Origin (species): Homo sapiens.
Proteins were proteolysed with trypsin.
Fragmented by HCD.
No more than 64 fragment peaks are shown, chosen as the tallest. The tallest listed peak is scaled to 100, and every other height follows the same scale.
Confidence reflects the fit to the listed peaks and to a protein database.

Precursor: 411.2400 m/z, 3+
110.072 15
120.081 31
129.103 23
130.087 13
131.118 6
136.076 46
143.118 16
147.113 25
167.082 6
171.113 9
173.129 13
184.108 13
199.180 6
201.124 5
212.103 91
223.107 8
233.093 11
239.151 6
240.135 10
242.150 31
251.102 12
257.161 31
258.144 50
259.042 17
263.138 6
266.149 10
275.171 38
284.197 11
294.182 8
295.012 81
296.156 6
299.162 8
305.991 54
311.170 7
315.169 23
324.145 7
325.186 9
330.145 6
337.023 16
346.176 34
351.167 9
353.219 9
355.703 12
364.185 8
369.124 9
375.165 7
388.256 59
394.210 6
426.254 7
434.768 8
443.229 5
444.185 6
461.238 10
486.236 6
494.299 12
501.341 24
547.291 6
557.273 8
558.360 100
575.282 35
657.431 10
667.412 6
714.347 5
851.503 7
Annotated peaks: [(147.11, "y1 +K"), (275.17, "y2 +Q"), (388.26, "y3 +I"), (501.34, "y4 +L"), (558.36, "y5 +G"), (657.43, "y6 +V"), (434.77, "y8++ +PN"), (251.10, "b2 +YS"), (364.19, "b3 +L"), (461.24, "b4 +P"), (575.28, "b5 +N"), (129.10, "y1-H2O"), (130.09, "y1-NH3"), (257.16, "y2-H2O"), (258.14, "y2-NH3"), (851.50, "y8-NH3"), (426.25, "y8-NH3++"), (233.09, "b2-H2O"), (346.18, "b3-H2O"), (443.23, "b4-H2O"), (557.27, "b5-H2O"), (714.35, "b7-NH3"), (223.11, "a2"), (547.29, "a5"), (143.12, "internal-GL-CO"), (171.11, "internal-GL"), (173.13, "internal-SL-CO"), (184.11, "internal-PN-CO"), (201.12, "internal-SL"), (212.10, "internal-PN"), (242.15, "internal-IQ"), (284.20, "internal-GLI"), (311.17, "internal-PNV"), (325.19, "internal-LPN"), (136.08, "Imm-Y")]
Ranking:
1. YSLPNVGLIQK: 0.99
Chemical formula: C57H94N14O16; Backbone bonds with an ion: 9 of 10; Protein: WD repeat-containing protein 35 (WDR35, Q9P2L0); Position in protein: 529-539; Measured neutral mass: 1230.698 Da; Order not shown by the fragments: Y1-S2